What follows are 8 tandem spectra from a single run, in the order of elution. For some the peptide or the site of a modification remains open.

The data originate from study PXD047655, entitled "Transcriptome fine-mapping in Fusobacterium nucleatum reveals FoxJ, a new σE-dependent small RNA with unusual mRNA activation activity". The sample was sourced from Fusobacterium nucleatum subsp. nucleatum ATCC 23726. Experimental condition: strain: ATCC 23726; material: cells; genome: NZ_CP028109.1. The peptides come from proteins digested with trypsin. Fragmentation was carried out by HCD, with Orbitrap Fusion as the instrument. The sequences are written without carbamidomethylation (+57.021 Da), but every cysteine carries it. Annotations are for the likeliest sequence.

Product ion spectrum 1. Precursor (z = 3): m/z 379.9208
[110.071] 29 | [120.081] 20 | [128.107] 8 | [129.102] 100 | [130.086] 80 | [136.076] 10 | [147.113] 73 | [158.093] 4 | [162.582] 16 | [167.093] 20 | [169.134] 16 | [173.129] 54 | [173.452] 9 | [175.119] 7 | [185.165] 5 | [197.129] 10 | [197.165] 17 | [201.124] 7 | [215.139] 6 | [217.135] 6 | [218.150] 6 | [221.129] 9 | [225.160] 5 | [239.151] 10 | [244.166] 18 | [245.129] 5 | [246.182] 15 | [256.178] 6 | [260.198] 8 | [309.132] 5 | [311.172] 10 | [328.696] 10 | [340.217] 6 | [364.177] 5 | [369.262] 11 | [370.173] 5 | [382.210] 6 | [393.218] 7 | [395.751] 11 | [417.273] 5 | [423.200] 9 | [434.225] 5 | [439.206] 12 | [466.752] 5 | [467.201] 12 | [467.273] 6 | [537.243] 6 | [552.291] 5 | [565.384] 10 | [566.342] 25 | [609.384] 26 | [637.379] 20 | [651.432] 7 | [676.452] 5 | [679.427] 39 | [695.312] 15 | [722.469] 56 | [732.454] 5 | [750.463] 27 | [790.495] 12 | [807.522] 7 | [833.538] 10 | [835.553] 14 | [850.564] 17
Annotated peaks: no assignments
Match: no confident match
Neutral mass: 1136.741 Da

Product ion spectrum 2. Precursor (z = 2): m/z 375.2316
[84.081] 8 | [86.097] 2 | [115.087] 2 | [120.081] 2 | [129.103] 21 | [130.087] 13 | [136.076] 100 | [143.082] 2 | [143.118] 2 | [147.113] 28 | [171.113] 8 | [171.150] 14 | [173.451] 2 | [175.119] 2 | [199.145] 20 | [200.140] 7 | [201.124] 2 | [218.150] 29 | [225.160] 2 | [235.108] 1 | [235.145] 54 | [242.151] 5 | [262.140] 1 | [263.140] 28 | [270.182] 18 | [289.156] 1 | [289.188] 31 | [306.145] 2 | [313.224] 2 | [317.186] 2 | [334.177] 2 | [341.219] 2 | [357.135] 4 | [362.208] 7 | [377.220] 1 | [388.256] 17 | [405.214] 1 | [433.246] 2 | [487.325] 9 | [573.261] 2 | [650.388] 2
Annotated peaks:
mz,ion
84.081,immonium K-NH3
115.087,internal-AA-CO
129.103,y1-H2O
130.087,y1-NH3
136.076,immonium Y
143.082,internal-AA
143.118,internal-VA-CO
147.113,y1
171.113,internal-VA
171.150,internal-VV-CO
199.145,internal-VV
200.140,y2-H2O
201.124,y2-NH3
218.150,y2
235.145,a2
242.151,internal-VAA
263.140,b2
270.182,internal-VVA
289.188,y3
317.186,y6-NH3 2+
341.219,internal-VVAA
362.208,b3
388.256,y4
433.246,internal-YVVA
487.325,y5
650.388,y6
Match: VYVVAAK (0.99)
Matched intensity: 94%
Neutral mass: 748.449 Da

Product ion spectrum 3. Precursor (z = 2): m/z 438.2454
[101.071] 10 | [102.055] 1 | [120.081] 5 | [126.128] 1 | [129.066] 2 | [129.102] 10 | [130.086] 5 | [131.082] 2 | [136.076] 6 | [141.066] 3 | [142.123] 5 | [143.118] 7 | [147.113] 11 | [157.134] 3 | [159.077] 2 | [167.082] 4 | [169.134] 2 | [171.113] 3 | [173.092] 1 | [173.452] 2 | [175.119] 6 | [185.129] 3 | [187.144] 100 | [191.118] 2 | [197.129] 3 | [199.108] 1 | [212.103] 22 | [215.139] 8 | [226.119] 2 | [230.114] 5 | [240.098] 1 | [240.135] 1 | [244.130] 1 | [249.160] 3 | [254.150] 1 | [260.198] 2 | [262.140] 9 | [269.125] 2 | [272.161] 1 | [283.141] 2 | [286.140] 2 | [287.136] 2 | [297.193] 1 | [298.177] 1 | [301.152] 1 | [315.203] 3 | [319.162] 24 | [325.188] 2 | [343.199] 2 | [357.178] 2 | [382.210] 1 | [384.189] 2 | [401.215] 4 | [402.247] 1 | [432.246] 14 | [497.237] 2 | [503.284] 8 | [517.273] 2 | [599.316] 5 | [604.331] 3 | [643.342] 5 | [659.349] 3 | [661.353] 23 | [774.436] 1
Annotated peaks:
mz,ion
129.102,y1-H2O
130.086,y1-NH3
131.082,internal-GT-CO
141.066,internal-GT-H2O
143.118,internal-LG-CO
147.113,y1
157.134,internal-AL-CO
159.077,internal-GT
171.113,internal-LG
173.092,internal-TA
185.129,internal-AL
187.144,a2
197.129,b2-H2O
212.103,internal-GTA-H2O
215.139,b2
230.114,internal-GTA
244.130,y2-H2O
254.150,b3-H2O
262.140,y2
272.161,b3
286.140,internal-LGD
301.152,y3-H2O
319.162,y3
343.199,internal-LGTA
357.178,internal-ALGD
432.246,y4
503.284,y5
604.331,y6
643.342,y7-H2O
661.353,y7
774.436,y8
Match: TLGTALGDK (0.99)
Matched intensity: 76%
Neutral mass: 874.476 Da

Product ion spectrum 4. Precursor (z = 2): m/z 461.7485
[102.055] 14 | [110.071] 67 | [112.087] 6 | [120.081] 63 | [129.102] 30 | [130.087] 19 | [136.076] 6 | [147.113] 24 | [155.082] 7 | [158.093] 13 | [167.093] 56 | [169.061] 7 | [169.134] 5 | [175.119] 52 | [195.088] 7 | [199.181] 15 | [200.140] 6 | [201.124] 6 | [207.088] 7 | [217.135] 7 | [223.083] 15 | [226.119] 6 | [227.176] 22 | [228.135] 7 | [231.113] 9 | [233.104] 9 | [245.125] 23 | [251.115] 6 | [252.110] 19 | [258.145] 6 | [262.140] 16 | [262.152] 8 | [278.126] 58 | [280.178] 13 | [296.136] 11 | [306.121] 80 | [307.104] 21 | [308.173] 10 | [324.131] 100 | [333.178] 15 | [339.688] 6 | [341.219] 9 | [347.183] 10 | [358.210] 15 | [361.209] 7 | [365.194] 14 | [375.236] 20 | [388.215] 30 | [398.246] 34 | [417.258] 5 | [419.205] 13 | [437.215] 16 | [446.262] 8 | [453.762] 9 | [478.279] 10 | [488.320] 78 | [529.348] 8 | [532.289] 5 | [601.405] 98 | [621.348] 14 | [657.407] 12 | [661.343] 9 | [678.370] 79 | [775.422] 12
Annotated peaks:
mz,ion
112.087,immonium R-NH3
120.081,immonium F
158.093,y1-NH3
175.119,y1
217.135,a2
339.688,y6 2+
388.215,y7 2+
417.258,y3
621.348,y5
661.343,y6-NH3
678.370,y6
775.422,y7
Match: FPGGFNKR (0.99)
Matched intensity: 21%
Neutral mass: 921.482 Da
Probable second peptide in the scan: HNLLIGEK (2+), giving y1 147.113, b2 252.110, y3 333.178, b3 365.194, y4 446.262, b4 478.279

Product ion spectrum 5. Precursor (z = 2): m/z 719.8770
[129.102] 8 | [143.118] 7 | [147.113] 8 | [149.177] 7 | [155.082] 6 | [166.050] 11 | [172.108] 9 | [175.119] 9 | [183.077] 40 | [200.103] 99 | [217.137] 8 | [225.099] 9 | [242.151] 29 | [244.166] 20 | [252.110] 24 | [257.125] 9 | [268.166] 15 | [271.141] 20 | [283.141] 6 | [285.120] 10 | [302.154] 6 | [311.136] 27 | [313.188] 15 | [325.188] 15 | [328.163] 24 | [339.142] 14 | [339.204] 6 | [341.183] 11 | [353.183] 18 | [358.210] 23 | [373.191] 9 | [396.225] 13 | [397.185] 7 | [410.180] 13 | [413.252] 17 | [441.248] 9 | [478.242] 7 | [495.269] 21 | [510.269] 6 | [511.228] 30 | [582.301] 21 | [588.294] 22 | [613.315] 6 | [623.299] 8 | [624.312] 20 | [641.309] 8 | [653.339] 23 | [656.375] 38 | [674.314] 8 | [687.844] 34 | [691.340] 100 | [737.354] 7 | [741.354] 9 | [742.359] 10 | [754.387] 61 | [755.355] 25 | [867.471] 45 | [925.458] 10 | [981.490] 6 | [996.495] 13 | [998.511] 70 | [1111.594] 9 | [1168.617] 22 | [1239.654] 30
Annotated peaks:
mz,ion
129.102,y1-H2O
147.113,y1
172.108,a2
183.077,b2-NH3
200.103,b2
225.099,internal-SH
242.151,internal-AGI
244.166,y2
252.110,internal-HN
257.125,internal-QAG
271.141,b3
302.154,internal-GIM
311.136,b4-NH3
328.163,b4
339.142,internal-SHN
341.183,y3-NH3
358.210,y3
373.191,internal-AGIM
397.185,internal-TASH
410.180,internal-ASHN
413.252,a5
441.248,b5
478.242,y4-NH3
495.269,y4
582.301,y5
653.339,y6
737.354,y7-NH3
754.387,y7
867.471,y8
981.490,y9-NH3
998.511,y9
1111.594,y10
1168.617,y11
1239.654,y12
Match: AQAGIMITASHNPK (0.99)
Matched intensity: 60%
Neutral mass: 1437.739 Da

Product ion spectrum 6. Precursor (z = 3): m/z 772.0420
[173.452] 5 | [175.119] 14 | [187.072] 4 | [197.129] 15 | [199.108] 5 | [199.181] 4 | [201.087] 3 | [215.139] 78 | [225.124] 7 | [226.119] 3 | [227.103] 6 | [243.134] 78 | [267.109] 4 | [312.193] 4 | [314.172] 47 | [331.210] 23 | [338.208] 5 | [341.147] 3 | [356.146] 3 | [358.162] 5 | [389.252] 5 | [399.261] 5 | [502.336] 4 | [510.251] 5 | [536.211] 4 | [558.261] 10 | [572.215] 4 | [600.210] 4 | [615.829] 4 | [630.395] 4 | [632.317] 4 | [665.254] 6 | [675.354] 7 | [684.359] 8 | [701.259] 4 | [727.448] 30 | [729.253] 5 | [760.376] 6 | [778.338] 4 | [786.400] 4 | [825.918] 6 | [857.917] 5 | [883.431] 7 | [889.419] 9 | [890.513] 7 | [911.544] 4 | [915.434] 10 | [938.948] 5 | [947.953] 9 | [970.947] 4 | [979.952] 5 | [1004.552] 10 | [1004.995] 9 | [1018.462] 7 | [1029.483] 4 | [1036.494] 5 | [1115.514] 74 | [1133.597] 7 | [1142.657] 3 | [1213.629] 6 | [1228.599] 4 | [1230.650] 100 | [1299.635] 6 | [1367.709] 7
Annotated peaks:
mz,ion
175.119,y1
187.072,internal-DA
199.108,internal-PE-CO
215.139,a2
225.124,b2-H2O
226.119,internal-PQ
227.103,internal-PE
243.134,b2
267.109,internal-EH
338.208,b3-H2O
341.147,internal-PEN
358.162,internal-LED
389.252,y3
502.336,y4
615.829,y10 2+
630.395,y5
675.354,y11-H2O 2+
684.359,y11 2+
727.448,y6
825.918,y14-CH4SO 2+
857.917,y14 2+
883.431,y15-CH4SO 2+
890.513,y7
915.434,y15 2+
947.953,y16-CH4SO 2+
970.947,y16-H2O 2+
979.952,y16 2+
1004.552,y8
1036.494,y17 2+
1133.597,y9
1213.629,y10-NH3
1230.650,y10
1367.709,y11
Match: ELLEDAM[+15.9949]EHPENYPQLTIR (0.99)
Matched intensity: 61%
Neutral mass: 2313.104 Da

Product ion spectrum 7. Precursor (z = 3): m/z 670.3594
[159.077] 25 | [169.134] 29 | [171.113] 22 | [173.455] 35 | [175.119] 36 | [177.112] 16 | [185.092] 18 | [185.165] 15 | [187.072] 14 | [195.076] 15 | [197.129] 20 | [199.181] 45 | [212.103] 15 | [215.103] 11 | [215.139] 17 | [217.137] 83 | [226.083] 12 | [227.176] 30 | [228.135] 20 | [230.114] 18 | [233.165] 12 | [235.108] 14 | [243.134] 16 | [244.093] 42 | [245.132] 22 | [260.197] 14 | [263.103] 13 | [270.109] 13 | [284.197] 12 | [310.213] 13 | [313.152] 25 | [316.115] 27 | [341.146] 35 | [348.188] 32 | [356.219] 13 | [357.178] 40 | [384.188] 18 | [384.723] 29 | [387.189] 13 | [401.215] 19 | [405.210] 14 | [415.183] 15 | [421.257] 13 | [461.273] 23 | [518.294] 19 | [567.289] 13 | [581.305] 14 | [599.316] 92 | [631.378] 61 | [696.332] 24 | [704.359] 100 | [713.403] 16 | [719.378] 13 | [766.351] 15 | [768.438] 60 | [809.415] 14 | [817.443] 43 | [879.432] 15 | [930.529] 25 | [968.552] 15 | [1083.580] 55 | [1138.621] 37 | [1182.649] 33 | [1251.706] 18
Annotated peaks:
mz,ion
212.103,b2-H2O
228.135,internal-IGG
230.114,b2
270.109,b3-NH3
284.197,internal-GLI
341.146,b4-NH3
348.188,y4
357.178,internal-INE
384.723,y8 2+
421.257,internal-IHGL
461.273,y5
567.289,b6-H2O
631.378,y7
696.332,b7-H2O
768.438,y8
809.415,b8-H2O
817.443,y16-H2O 2+
968.552,y10
1083.580,y11
1182.649,y12
Match: QTGAINELVDSIHGLIGGSK (0.90)
Matched intensity: 34%
Neutral mass: 2008.056 Da

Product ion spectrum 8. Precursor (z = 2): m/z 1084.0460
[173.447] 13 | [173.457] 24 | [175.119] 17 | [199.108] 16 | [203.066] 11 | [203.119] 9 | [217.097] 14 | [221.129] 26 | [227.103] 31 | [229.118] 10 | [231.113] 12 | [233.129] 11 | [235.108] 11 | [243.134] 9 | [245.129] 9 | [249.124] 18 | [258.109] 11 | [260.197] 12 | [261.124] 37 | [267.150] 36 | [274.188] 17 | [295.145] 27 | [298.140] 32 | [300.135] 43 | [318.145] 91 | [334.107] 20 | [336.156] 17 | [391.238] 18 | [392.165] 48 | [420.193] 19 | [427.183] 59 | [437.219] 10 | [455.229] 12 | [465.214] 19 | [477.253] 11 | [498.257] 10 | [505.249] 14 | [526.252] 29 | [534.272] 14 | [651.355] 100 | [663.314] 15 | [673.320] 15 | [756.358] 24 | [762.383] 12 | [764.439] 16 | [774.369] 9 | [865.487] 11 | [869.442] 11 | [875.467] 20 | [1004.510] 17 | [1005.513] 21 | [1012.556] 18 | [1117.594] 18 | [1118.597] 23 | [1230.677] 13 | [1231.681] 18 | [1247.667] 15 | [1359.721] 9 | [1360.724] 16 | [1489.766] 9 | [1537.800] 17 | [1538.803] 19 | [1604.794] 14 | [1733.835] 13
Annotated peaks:
mz,ion
217.097,b2-H2O
235.108,b2
260.197,y2
298.140,internal-PEA
318.145,b3-H2O
336.156,b3
391.238,y3
392.165,internal-PYM
427.183,internal-PEAE
465.214,b4-H2O
505.249,internal-LPYM
526.252,internal-PEAEV
651.355,y5
673.320,internal-PEAEVF
764.439,y6
865.487,y7
1012.556,y8
1537.800,y13
1538.803,y13 isotope
Match: FSTFFPEAEVFTLPYMIK (0.99)
Matched intensity: 42%
Neutral mass: 2166.077 Da